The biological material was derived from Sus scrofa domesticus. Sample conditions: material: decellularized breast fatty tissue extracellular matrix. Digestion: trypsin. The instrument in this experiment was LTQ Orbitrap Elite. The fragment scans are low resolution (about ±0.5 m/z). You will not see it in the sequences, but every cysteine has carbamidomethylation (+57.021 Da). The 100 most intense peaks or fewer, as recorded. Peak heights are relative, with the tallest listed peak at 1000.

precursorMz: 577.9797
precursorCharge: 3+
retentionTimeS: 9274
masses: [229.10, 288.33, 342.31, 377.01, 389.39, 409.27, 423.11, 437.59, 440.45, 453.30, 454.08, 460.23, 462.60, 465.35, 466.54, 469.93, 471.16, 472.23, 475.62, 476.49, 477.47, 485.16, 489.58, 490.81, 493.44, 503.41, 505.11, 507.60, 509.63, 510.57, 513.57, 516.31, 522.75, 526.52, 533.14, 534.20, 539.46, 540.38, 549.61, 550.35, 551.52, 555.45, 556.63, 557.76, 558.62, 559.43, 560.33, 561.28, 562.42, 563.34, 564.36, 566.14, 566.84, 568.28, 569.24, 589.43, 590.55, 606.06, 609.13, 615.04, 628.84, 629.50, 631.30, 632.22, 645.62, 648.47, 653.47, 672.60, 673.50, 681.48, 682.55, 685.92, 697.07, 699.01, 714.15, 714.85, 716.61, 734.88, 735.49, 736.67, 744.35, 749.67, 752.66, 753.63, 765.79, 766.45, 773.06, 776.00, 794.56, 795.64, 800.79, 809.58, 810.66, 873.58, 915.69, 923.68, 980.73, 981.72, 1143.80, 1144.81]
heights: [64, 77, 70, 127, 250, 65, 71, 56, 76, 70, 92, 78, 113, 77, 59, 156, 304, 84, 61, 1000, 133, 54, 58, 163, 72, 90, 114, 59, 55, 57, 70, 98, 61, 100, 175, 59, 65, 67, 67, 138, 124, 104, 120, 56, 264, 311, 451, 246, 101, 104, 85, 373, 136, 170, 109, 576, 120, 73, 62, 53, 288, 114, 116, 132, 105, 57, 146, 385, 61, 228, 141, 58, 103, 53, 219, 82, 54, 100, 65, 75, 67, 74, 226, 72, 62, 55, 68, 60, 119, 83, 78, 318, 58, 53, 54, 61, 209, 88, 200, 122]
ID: NNLEPILEGYISTLR
Certainty: firm
Modifications: none
Mass error: -1.7 ppm
Bonds covered: 12 of 14
Measured neutral mass: 1730.917 Da
Matched peaks:
b2: 229.10
y2: 288.33
b3: 342.31
y6^2: 377.01
y3: 389.39
b8^2: 462.60
y8^2: 469.93
b4: 471.16
b4 iso1: 472.23
y4: 476.49
y4 iso1: 477.47
b9^2: 490.81
y9^2: 526.52
b5-H2O: 550.35
b5: 568.28
y5: 589.43
y5 iso1: 590.55
b11^2: 628.84
a6: 653.47
b12^2: 672.60
b6: 681.48
b13-H2O^2: 714.15
y6-NH3: 735.49
y6 or y13^2: 752.66
b7: 794.56
y7 or y14^2: 809.58
b8: 923.68
b9: 980.73
b9 iso1: 981.72
b10: 1143.80
b10 iso1: 1144.81